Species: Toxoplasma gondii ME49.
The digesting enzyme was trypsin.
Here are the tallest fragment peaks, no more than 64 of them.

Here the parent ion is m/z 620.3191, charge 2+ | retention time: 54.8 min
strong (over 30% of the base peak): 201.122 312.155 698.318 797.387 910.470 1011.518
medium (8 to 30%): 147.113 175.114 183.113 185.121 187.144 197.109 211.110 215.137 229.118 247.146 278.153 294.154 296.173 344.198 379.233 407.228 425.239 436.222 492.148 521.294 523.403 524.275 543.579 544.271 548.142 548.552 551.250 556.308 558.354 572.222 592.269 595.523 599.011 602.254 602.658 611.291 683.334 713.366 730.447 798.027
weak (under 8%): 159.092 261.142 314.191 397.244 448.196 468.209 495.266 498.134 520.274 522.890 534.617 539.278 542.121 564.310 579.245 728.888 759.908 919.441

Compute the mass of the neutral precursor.
Mass (neutral) 1238.624 Da, computed as (m/z − 1.00728) × 2.

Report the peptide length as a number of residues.
Its length is 11 residues.

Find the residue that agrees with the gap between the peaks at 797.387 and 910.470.
Measured gap 113.083 versus residue mass 113.084: a match to leucine or isoleucine (L/I).

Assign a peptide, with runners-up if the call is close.
1) EVTLVFDSAMK [very high, 99%]

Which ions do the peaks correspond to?
y1	147.113
int(TL-CO)	187.144
a2	201.122
b2-H2O	211.110
int(TL)	215.137
b2	229.118
int(VF)	247.146
y2	278.153
b3-H2O	312.155
b4-H2O	425.239
y4	436.222
y5	551.250
y6	698.318
y7	797.387
y8	910.470
y9	1011.518

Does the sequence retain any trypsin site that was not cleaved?
Count: 0.

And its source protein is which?
proline--tRNA ligase (TGME49_219850, S8G8I1), residues 244 to 254.

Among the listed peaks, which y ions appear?
y1, y2, y4, y5, y6, y7, y8 and y9.

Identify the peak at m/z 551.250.
m/z 551.250 is identified as y5, representing the last 5 residues (DSAMK), charge 1+.